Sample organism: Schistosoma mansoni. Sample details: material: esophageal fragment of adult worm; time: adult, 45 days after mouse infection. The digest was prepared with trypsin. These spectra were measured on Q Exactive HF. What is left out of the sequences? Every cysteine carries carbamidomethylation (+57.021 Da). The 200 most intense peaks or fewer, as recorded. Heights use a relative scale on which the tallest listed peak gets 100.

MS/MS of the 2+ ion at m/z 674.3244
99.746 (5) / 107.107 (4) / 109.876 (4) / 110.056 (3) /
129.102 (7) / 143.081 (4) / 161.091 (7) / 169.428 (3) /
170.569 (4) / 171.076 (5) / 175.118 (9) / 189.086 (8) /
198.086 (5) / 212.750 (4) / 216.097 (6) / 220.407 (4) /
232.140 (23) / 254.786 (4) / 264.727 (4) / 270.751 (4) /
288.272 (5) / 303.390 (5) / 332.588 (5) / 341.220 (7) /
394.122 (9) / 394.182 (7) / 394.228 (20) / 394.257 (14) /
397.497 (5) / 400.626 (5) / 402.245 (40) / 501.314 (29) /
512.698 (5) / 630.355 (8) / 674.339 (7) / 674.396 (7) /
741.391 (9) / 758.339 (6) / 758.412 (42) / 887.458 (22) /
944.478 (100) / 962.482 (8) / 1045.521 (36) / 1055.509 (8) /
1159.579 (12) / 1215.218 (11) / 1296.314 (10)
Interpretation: TSNTGEQEVGIGR
Match probability: 99%
Next best: nothing close
Mods: none | Monoisotopic mass: 1346.6426 Da | Mass error: -6.2 ppm | Matched intensity: 65% | Cleavages seen: 10 of 12 | Neutral mass: 1346.634 Da | Order not shown by the fragments: T1-S2, G10-I11
Ions assigned:
  161.091 a2
  171.076 b2-H2O
  175.118 y1
  189.086 b2
  198.086 int(NT-H2O)
  216.097 int(NT)
  232.140 y2
  402.245 y4
  501.314 y5
  630.355 y6
  741.391 y7-NH3
  758.412 y7
  887.458 y8
  944.478 y9
  1045.521 y10
  1159.579 y11